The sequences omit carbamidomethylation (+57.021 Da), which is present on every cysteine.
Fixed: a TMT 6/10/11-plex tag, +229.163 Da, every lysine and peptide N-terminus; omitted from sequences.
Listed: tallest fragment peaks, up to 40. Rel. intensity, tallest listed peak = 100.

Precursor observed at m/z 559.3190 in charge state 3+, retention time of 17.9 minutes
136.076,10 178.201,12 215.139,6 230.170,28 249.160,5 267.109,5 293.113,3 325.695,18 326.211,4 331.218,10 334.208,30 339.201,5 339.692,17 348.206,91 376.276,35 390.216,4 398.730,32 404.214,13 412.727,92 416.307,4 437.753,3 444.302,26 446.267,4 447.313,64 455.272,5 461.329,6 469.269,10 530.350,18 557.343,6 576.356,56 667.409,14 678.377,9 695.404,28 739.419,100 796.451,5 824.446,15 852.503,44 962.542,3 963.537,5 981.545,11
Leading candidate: TLNHEIYEAK (very strong, 99%)
Elemental formula: C70[13C]8H124N16[15N]2O22
Theoretical neutral mass: 1674.9347 Da
Mass error: +0.3 ppm
Bonds covered: 8 of 9
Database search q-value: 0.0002
Protein match: Amine oxidase [flavin-containing] B (Maob, Q8BW75)
Measured neutral mass: 1674.935 Da
Stretches of unproven order: N3-H4
Identified fragments:
  136.076 immonium Y
  230.170 tag ion
  267.109 internal HE
  293.113 internal YE
  331.218 b1
  339.201 b4-18^2
  339.692 b4-17^2
  348.206 b4^2
  376.276 y1
  404.214 b5-17^2
  412.727 b5^2
  416.307 a2
  444.302 b2
  447.313 y2
  469.269 b6^2
  530.350 a3
  576.356 y3
  667.409 a4
  678.377 b4-17
  695.404 b4
  739.419 y4
  796.451 a5
  824.446 b5
  852.503 y5
  963.537 y6-18
  981.545 y6

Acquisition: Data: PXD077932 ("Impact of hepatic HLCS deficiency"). The sample was sourced from Mus musculus. Conditions of this sample: run type: fraction series; material: liver; genotype: Hlcs floxed; time: 24 h fasted; tmt mix: eGFP-injected control and iCre-injected Hlcs liver knockout; fraction: 1. Proteins were digested with trypsin. Acquisition: HCD on Orbitrap Fusion Lumos.